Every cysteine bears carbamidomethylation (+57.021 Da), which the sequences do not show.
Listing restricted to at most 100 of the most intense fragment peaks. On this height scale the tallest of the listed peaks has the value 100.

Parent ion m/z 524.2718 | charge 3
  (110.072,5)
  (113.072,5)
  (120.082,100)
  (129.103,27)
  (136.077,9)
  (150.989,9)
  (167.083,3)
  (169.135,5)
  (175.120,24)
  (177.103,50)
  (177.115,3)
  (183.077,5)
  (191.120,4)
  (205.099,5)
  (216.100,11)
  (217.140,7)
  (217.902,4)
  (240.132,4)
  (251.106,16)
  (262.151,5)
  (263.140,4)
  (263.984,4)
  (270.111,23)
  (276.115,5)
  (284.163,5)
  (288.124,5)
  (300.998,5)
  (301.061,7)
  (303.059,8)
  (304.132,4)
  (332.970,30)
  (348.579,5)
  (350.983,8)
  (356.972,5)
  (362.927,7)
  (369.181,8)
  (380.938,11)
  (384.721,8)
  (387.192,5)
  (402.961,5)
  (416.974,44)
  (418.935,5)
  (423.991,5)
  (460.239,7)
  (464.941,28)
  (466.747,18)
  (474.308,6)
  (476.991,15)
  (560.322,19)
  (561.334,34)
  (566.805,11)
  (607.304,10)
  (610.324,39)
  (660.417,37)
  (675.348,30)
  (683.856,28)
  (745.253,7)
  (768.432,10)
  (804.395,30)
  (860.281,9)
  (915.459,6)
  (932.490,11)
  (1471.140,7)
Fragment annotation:
ion	m/z
y1+ +R	175.120
y5+	560.322
y6+ +N[+0.9840]	675.348
y7+ +E	804.395
y8+ +K	932.490
y8++	466.747
y10++ +SL	566.805
y11++ +S	610.324
y12++ +F	683.856
b2+ +GF	205.099
y8-NH3+	915.459
a2+	177.103
int(SQ)	216.100
imm. F	120.082
Rank 1: GFFSSLKEN[+0.9840]GSQLR
Chance of being right: 0.99
Close rivals: n/a
PTMs: deamidation on N9
Intensity explained: 43%
Cleavages seen: 8 of 13
Organism: Homo sapiens
Observed mass: 1569.794 Da
Order taken from the database: G1-F2, S5-L6, G10-L13

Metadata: The sample is from Homo sapiens. Protein digestion was performed with trypsin. The peptide ions were fragmented by HCD.